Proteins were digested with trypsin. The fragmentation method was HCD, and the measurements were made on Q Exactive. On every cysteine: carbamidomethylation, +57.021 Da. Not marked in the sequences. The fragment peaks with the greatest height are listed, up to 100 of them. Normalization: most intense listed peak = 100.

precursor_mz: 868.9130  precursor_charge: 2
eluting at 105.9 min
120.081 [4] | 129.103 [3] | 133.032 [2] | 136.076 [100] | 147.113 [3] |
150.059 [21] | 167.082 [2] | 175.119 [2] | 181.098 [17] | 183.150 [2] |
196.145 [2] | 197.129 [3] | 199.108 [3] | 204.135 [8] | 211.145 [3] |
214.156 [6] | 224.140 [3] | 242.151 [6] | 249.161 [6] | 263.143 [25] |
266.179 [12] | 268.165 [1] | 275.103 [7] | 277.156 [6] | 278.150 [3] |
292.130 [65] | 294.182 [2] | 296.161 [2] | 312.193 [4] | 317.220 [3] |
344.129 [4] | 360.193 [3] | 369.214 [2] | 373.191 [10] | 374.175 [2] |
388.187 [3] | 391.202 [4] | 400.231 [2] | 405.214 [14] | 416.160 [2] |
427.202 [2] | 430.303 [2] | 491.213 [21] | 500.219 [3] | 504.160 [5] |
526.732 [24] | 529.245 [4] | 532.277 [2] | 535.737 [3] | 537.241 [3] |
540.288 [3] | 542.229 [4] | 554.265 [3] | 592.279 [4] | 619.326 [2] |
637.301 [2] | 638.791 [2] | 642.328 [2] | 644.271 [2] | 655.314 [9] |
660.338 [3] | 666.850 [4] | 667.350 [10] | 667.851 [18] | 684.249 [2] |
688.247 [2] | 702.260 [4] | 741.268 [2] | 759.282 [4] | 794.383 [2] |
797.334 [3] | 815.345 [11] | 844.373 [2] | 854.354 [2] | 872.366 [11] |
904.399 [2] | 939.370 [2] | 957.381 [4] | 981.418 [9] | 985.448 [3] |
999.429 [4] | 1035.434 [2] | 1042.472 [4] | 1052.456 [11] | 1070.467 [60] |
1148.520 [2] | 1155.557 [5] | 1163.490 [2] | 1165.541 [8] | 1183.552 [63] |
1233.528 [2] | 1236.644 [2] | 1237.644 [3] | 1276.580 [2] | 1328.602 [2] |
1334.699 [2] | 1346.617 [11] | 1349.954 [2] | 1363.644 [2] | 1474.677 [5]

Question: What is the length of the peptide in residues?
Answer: Number of residues: 15.

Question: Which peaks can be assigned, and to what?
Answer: 150.059 (y1), 263.143 (y2), 391.202 (y3), 554.265 (y4), 667.350 (y5), 211.145 (b2), 312.193 (b3), 540.288 (b5), 655.314 (b6), 815.345 (b7), 999.429 (b9), 1070.467 (b10), 1183.552 (b11), 1346.617 (b12), 1474.677 (b13), 373.191 (y3-18), 374.175 (y3-17), 537.241 (y4-17), 294.182 (b3-18), 637.301 (b6-18), 797.334 (b7-18), 981.418 (b9-18), 1052.456 (b10-18), 1165.541 (b11-18), 1328.602 (b12-18), 183.150 (a2), 1042.472 (a10), 1155.557 (a11), 181.098 (internal-PT-18), 199.108 (internal-PT), 214.156 (internal-QL-28), 242.151 (internal-QL), 249.161 (internal-IY-28), 277.156 (internal-IY), 278.150 (internal-PTP-18), 292.130 (internal-YQ), 296.161 (internal-PTP), 344.129 (internal-PMD), 369.214 (internal-PSAI), 405.214 (internal-IYQ), 416.160 (internal-CPSA), 427.202 (internal-PTPM), 504.160 (internal-PMDC), 532.277 (internal-PSAIY), 542.229 (internal-PTPMD), 660.338 (internal-PSAIYQ), 688.247 (internal-PMDCPS), 702.260 (internal-PTPMDC), 136.076 (immonium Y)

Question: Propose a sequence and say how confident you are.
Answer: LPTPMDCPSAIYQLM
How sure: near certain

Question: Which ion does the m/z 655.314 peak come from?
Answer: It is b6 at m/z 655.314: the first 6 residues (LPTPMD), charge 1+.